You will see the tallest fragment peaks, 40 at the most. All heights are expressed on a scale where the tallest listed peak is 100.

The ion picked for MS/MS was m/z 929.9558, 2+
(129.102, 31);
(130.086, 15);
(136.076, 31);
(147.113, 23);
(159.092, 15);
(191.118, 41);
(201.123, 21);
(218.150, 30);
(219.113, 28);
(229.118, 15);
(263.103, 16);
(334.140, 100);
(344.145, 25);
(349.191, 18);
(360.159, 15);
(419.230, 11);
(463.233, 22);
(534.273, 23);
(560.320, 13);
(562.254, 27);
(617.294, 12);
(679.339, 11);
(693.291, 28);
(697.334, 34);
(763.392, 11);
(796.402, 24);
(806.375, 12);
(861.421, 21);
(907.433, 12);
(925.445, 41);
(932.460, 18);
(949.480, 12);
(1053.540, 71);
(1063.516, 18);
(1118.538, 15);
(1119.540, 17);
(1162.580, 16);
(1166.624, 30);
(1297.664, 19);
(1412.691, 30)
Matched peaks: 147.113 y1, 218.150 y2, 349.191 y3, 463.233 y4, 534.273 y5, 697.334 y6, 796.402 y7, 925.445 y8, 1053.540 y9, 1166.624 y10, 1297.664 y11, 1412.691 y12, 763.392 y13²⁺, 219.113 b2, 334.140 b3, 562.254 b5, 693.291 b6, 806.375 b7, 1063.516 b9, 1162.580 b10, 129.102 y1-H2O, 130.086 y1-NH3, 201.123 y2-NH3, 907.433 y8-H2O, 191.118 a2, 229.118 internal DI, 263.103 internal FD, 344.145 internal DID, 360.159 internal IDM, 136.076 imm Y
Best match: AFDIDMIKEVYANMAK - 0.99
Formula: C83H131N19O25S2; Theoretical neutral mass: 1857.9005 Da; Error: -1.9 ppm; Cleavages seen: 14 of 15; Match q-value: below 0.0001

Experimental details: The sample derives from Maribacter sp. MAR_2009_72. Sample details: strain: MAR_2009_72 (DSM 29384); material: cells; medium: HaHa_100V with 0.3 g/L casamino acids; treatment: galactose; dose: 2 g/L; time: harvest at OD600 0.25. Proteins were cut into peptides with trypsin. Fragment spectra were generated by HCD and measured on Q Exactive HF.